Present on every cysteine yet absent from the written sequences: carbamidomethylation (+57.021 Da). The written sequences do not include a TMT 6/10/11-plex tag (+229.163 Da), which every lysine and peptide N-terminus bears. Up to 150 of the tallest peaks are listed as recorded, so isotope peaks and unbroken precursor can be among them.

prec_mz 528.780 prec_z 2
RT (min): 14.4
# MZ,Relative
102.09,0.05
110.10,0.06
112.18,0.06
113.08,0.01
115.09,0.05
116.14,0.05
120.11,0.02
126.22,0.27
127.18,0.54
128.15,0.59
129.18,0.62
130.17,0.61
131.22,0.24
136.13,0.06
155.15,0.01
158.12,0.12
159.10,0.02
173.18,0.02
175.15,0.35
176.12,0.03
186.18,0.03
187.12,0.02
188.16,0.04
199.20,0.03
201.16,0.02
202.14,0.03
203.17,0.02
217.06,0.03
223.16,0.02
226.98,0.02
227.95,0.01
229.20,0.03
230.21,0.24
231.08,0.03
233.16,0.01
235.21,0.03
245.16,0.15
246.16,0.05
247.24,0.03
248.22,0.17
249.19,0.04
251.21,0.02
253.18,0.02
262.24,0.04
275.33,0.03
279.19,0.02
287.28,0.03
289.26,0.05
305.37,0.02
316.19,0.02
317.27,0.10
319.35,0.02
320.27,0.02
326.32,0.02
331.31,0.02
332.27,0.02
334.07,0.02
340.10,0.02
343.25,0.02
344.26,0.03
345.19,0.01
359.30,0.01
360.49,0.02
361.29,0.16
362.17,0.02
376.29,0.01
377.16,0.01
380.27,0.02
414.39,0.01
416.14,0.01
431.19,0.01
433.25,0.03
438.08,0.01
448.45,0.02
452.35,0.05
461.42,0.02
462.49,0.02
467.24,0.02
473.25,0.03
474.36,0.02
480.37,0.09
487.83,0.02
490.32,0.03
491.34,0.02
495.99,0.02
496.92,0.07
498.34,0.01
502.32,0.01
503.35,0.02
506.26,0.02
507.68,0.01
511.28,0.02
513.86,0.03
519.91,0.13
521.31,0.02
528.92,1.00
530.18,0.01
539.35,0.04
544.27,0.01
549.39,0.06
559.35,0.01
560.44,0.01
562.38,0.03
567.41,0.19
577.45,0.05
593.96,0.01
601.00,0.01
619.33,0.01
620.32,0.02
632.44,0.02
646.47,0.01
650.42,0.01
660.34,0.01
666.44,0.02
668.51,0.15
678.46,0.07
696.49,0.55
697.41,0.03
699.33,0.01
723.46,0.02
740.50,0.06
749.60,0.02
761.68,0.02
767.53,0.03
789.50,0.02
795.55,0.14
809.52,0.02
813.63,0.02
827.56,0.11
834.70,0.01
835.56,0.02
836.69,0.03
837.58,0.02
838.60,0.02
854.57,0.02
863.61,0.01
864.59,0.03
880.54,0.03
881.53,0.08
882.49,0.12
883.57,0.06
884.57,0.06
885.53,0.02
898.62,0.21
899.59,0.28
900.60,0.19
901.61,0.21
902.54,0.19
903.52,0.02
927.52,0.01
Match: SYSEVSR 0.99
Formula: C42[13C]4H74N11[15N]O16
Calculated monoisotopic mass: 1055.5450 Da
Bonds covered: 6 of 6
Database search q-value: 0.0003
Measured neutral mass: 1055.545 Da
Order not fixed by the main ion series: none
Labelled peaks: 175.15 = y1 | 262.24 = y2 | 361.29 = y3 | 490.32 = y4 | 577.45 = y5 | 740.50 = y6 | 317.27 = b1 | 480.37 = b2 | 567.41 = b3 | 696.49 = b4 | 795.55 = b5 | 882.49 = b6 | 158.12 = y1-NH3 | 245.16 = y2-NH3 | 343.25 = y3-H2O | 559.35 = y5-H2O | 549.39 = b3-H2O | 678.46 = b4-H2O | 289.26 = a1 | 452.35 = a2 | 539.35 = a3 | 519.91 = prec-H2O^2+ | 136.13 = imm Y | 362.17 = y3 iso1 | 697.41 = b4 iso1 | 883.57 = b6 iso1

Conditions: Organism(s): Homo sapiens. Cleaved with trypsin. These are HCD spectra acquired on Orbitrap Fusion. Fragment tolerance: 0.5 m/z.